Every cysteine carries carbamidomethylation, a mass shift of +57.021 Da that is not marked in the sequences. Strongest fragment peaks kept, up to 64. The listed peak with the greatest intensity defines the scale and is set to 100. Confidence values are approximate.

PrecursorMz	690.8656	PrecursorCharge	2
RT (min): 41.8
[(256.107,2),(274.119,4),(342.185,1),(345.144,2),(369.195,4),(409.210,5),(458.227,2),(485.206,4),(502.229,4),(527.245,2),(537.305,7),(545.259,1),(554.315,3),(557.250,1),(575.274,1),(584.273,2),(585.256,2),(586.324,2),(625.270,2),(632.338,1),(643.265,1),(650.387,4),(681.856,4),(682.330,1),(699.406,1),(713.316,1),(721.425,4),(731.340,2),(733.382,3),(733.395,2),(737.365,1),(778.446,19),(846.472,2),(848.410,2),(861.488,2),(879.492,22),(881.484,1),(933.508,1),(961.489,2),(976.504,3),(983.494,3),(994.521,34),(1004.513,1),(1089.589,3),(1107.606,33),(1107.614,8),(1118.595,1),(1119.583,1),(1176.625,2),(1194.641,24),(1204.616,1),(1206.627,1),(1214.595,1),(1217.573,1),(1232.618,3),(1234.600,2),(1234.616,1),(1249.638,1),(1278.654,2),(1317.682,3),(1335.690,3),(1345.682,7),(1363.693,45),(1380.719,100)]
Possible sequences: {"ECIEKALKFSR": "very likely"}
Formula: C60H101N17O18S
Calculated mass: 1379.7231 Da
Precursor error: -4.7 ppm
Explained intensity: 32%
Bonds covered: 6 of 10
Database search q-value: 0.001
Source protein: SDR family NAD(P)-dependent oxidoreductase (D1632_14425, A0A3M7L836)
Protein's organism: Chryseobacterium nematophagum
Neutral mass: 1379.717 Da
Residues the ladder does not order: E1-K5
Peak assignments: 409.210 (y3+), 537.305 (y4+), 643.265 (b5-NH3+), 650.387 (y5+), 681.856 (parent-H2O++), 713.316 (b6-H2O+), 721.425 (y6+), 731.340 (b6+), 1119.583 (b9+), 1206.627 (b10+), 1380.719 (parent+)

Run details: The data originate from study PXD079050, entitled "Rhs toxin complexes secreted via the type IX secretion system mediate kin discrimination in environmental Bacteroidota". Sample species: Chryseobacterium nematophagum. Sample conditions: material: culture supernatant (secreted proteins); genotype: wild type; time: overnight culture; extract: TCA precipitation. Digestion was done with trypsin. Data acquired on timsTOF HT.